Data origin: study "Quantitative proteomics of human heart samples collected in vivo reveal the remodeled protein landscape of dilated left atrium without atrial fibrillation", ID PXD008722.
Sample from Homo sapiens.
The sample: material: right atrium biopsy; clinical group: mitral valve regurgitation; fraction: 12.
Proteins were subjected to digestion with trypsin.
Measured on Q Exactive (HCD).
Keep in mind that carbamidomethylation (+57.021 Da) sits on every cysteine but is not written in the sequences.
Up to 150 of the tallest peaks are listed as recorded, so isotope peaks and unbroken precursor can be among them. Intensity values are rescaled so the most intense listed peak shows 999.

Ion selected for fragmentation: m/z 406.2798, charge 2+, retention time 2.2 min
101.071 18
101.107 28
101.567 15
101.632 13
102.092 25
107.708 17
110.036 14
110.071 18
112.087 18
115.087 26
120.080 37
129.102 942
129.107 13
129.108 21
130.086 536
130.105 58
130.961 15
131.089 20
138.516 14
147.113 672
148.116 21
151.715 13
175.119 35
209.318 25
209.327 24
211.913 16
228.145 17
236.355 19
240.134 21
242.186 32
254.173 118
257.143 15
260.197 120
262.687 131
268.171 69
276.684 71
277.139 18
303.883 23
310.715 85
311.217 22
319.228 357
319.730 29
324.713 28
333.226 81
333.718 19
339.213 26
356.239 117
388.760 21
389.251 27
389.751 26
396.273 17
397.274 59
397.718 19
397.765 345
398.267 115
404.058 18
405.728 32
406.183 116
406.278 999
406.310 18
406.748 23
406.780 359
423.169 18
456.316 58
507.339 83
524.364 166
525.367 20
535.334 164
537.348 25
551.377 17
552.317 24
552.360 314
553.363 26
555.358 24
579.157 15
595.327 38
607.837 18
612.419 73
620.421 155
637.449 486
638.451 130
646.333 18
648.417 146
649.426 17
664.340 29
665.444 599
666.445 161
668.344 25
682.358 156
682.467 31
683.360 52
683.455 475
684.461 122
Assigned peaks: 147.113: y_1 +K, 260.197: y_2 +L, 456.316: y_4 +PV, 612.419: y_5 +R, 683.455: y_6 +A, 356.239: b_3 +KAR, 552.360: b_5 +PV, 276.684: b_5(2+), 665.444: b_6 +L, 333.226: b_6(2+), 129.102: y_1-H2O, 130.086: y_1-NH3, 242.186: y_2-H2O, 333.718: y_6-NH3(2+), 339.213: b_3-NH3, 535.334: b_5-NH3, 268.171: b_5-NH3(2+), 648.417: b_6-NH3, 324.713: b_6-NH3(2+), 101.107: a_1, 524.364: a_5, 637.449: a_6, 397.274: prec-H2O(2+), 397.765: prec-NH3(2+), 406.278: prec(2+), 228.145: int. AR, 112.087: imm(R-NH3), 131.089: y_1-NH3 13C, 148.116: y_1 13C, 398.267: prec-NH3(2+) 13C, 406.780: prec(2+) 13C, 525.367: a_5 13C, 553.363: b_5 13C, 638.451: a_6 13C, 649.426: b_6-NH3 13C, 666.445: b_6 13C, 684.461: y_6 13C
Best candidate: KARPVLK
Probability correct: 95%
PTMs: none
Molecular formula: C37H70N12O8
Mass error: +1.3 ppm
Matched intensity: 77%
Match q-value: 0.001
Observed mass: 810.545 Da